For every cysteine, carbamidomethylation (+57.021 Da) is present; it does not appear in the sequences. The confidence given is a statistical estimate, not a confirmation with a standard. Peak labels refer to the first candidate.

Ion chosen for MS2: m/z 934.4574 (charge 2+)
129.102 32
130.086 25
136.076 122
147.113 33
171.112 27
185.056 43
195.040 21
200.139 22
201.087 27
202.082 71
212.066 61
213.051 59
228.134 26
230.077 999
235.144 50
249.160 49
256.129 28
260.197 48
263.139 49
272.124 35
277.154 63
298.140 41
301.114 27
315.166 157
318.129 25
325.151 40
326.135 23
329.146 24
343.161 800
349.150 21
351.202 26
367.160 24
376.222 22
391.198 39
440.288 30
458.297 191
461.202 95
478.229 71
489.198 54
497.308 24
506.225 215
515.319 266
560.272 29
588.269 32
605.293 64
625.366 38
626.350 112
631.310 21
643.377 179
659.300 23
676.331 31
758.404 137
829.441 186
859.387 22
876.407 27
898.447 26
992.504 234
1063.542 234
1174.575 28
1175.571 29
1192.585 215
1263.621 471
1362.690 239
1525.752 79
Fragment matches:
  147.113 y1
  260.197 y2
  458.297 y4
  515.319 y5
  643.377 y6
  758.404 y7
  829.441 y8
  992.504 y9
  1063.542 y10
  1192.585 y11
  1263.621 y12
  1362.690 y13
  1525.752 y14
  230.077 b2
  343.161 b3
  506.225 b4
  605.293 b5
  676.331 b6
  876.407 b8
  129.102 y1-18
  130.086 y1-17
  440.288 y4-18
  497.308 y5-18
  625.366 y6-18
  626.350 y6-17
  1174.575 y11-18
  212.066 b2-18
  213.051 b2-17
  325.151 b3-18
  326.135 b3-17
  489.198 b4-17
  588.269 b5-17
  659.300 b6-17
  859.387 b8-17
  202.082 a2
  315.166 a3
  478.229 a4
  171.112 int(VA)
  200.139 int(NL-28)
  201.087 int(AE)
  228.134 int(NL)
  235.144 int(YV-28)
  249.160 int(LY-28)
  256.129 int(GPT)
  263.139 int(YV)
  272.124 int(AEA)
  277.154 int(LY)
  301.114 int(DQG)
  376.222 int(LYV)
  391.198 int(NLY)
  136.076 immonium Y
  1175.571 y11-18 13C
Assignment: DNLYVAEAYADQGPTLK (firm)
PTMs: none
Calculated monoisotopic mass: 1866.9000 Da
Mass error: +0.2 ppm
Explained intensity: 94%
Bond coverage: 14 of 16
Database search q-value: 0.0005
Neutral mass: 1866.900 Da
Order not fixed by the main ion series: D1-N2, P14-T15

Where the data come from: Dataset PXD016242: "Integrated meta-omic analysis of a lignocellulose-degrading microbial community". Cleaved with trypsin. Fragmentation: HCD; instrument: Q Exactive.